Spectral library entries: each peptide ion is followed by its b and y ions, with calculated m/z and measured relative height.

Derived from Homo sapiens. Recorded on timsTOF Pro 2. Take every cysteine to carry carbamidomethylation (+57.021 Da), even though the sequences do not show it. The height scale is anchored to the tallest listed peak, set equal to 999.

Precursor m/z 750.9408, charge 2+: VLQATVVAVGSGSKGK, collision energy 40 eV
204.134	28	y2
213.160	122	b2
332.229	86	y3
341.218	478	b3
412.255	299	b4
419.261	121	y4
476.283	264	y5
513.303	143	b5
563.315	247	y6
612.372	221	b6
620.336	999	y7
711.440	149	b7
719.405	420	y8
782.477	171	b8
790.442	935	y9
881.545	79	b9
889.510	793	y10
938.567	27	b10
988.579	425	y11
1025.599	14	b11
1089.626	408	y12
1160.663	206	y13
1169.652	15	b13
1288.722	118	y14
1297.747	29	b14
1354.769	15	b15
1401.806	32	y15

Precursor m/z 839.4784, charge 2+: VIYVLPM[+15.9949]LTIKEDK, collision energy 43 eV
147.113	34	y1
376.223	729	b3
475.292	732	b4
519.277	214	y4
588.376	267	b5
632.361	233	y5
733.409	451	y6
846.493	237	y7
945.548	128	b8
993.529	203	y8
1090.581	999	y9
1203.665	207	y10
1302.734	360	y11
1465.797	169	y12

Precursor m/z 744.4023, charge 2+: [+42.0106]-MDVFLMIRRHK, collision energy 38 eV
289.085	999	b2
388.154	534	b3
535.222	999	b4
648.306	793	b5
840.498	305	y6
953.583	252	y7
1204.633	381	b9

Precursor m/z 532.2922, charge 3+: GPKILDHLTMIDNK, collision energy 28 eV
376.183	491	y3
488.285	231	b9(2+)
553.805	190	b10(2+)
600.308	231	y10(2+)
610.347	662	b11(2+)
667.860	999	b12(2+)
724.882	213	b13(2+)

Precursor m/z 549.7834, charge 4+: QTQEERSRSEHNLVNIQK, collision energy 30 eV
502.298	309	y4
551.765	999	b9(2+)
591.317	273	y10(2+)
601.367	798	y5
616.287	65	b10(2+)
684.816	726	b11(2+)
714.451	546	y6
741.838	970	b12(2+)
828.494	826	y7
904.935	769	b15(2+)
961.477	834	b16(2+)

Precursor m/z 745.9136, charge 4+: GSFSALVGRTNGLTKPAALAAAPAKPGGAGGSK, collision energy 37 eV
291.166	310	y3
348.188	571	y4
379.711	571	y9(2+)
463.756	526	y11(2+)
533.268	428	y7
563.282	281	b6
626.854	640	y15(2+)
630.321	302	y8
745.410	738	b15(2+)
746.418	999	y18(2+)
758.416	265	y9
829.453	265	y10
829.455	228	b17(2+)
926.505	277	y11
997.543	90	y12
1068.580	518	y13
1090.564	175	b11
1252.701	485	y15
1394.775	269	y17
1491.828	285	y18

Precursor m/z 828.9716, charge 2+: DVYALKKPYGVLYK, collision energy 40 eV
310.176	921	y2
423.260	861	y3
449.203	999	b4
579.350	456	y5
742.413	836	y6
839.466	603	y7
967.561	663	y8
1095.656	198	y9
1135.615	542	b10
1208.740	310	y10